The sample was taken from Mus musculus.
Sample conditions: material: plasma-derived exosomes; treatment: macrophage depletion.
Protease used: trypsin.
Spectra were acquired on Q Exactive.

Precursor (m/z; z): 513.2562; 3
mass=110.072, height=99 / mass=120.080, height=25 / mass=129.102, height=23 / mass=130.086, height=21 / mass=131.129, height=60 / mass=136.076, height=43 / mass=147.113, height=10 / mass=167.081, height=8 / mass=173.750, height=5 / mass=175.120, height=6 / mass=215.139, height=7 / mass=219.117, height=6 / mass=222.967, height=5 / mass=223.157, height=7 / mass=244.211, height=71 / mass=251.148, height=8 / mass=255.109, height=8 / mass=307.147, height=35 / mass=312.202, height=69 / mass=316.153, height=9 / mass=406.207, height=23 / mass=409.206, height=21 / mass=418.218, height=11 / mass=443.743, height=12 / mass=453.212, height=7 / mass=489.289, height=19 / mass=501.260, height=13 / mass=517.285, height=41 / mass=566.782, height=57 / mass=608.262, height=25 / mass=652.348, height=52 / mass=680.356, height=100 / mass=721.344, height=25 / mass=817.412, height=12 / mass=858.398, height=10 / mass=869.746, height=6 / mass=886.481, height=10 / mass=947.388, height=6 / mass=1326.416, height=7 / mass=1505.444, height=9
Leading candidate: RNFVYHLSDVC[Carbamidomethyl]K
Certainty: 0.99
Mods: carbamidomethylation on C11 | Monoisotopic mass: 1536.7507 Da | Precursor mass error: -2.6 ppm | From protein: Immunoglobulin J chain (Jchain, P01592) | Taxon: Mus musculus
Identified fragments: 147.113 (y1), 307.147 (y2), 406.207 (y3), 608.262 (y5), 721.344 (y6), 858.398 (y7), 418.218 (b3), 517.285 (b4), 680.356 (b5), 817.412 (b6), 409.206 (b6++), 566.782 (b9++), 129.102 (y1-H2O), 130.086 (y1-NH3), 489.289 (a4), 251.148 (int. HL), 110.072 (H immonium), 120.080 (F immonium), 136.076 (Y immonium)